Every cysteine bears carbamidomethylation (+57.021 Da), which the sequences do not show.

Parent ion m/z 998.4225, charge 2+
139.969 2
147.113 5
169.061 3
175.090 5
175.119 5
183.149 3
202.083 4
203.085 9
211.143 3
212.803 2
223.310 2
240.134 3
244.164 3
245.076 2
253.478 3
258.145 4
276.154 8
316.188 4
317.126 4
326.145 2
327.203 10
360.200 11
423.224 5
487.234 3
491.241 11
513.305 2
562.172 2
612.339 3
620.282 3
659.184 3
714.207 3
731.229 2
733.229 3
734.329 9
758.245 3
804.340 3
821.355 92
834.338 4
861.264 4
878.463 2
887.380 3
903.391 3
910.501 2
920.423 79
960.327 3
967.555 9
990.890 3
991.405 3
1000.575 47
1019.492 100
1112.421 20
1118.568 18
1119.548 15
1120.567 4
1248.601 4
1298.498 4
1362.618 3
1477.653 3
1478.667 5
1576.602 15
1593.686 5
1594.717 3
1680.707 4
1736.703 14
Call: MANSDDDEVVVSNEMANR, probability 0.99
PTMs: none | Chemical formula: C77H126N24O34S2 | Monoisotopic mass: 1994.8310 Da | Precursor error: -0.3 ppm | Bonds covered: 13 of 17 | Source protein: CYRIA/CYRIB Rac1 binding domain-containing protein (NEMVEDRAFT_v1g237060, A7SA43) | Observed mass: 1994.830 Da
Fragment annotation:
175.12 y1
360.20 y3
491.24 y4
620.28 y5
734.33 y6
821.36 y7
920.42 y8
1019.49 y9
1118.57 y10
1362.62 y12
1477.65 y13
203.09 b2
317.13 b3
804.34 y7-NH3
903.39 y8-NH3
731.23 b7-H2O
861.26 b8-NH3
960.33 b9-NH3
175.09 a2
202.08 int. NS
245.08 int. DE
1478.67 y13+i

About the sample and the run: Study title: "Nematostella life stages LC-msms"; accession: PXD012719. The sample analysed here came from Nematostella vectensis. Digestion protease: trypsin. Spectra were acquired on Q Exactive. The peak lists were processed by MaxQuant, which moves fragments of known charge to their 1+ m/z.